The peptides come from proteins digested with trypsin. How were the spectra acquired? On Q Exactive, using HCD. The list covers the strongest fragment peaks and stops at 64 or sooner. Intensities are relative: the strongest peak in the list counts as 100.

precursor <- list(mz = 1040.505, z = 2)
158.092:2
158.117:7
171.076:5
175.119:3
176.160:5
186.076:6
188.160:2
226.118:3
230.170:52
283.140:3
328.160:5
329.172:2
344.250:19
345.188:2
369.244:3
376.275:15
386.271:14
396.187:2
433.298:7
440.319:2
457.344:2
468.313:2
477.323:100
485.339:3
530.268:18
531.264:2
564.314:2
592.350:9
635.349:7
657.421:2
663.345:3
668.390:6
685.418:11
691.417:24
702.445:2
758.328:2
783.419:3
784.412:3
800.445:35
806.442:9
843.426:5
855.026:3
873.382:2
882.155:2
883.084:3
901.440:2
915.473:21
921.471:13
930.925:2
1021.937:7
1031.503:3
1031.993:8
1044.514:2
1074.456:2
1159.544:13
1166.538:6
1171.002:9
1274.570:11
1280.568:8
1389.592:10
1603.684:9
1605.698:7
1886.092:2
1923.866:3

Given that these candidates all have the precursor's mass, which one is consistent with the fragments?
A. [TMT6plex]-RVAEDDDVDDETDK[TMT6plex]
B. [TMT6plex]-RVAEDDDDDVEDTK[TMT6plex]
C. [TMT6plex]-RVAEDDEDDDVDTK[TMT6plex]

C fits best. In terms of matched b and y ions, the counts are 8 for A, 10 for B and 17 for C.

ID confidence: very strong, 99%
Fragment assignments: 376.275: y1, 477.323: y2, 592.350: y3, 691.417: y4, 806.442: y5, 921.471: y6, 1280.568: y9, 386.271: b1, 485.339: b2, 685.418: b4, 800.445: b5, 915.473: b6, 1044.514: b7, 1159.544: b8, 1274.570: b9, 1389.592: b10, 1603.684: b12, 468.313: b2-17, 668.390: b4-17, 783.419: b5-17, 457.344: a2, 657.421: a4, 1031.503: precursor-18^2, 1031.993: precursor-17^2, 230.170: tag ion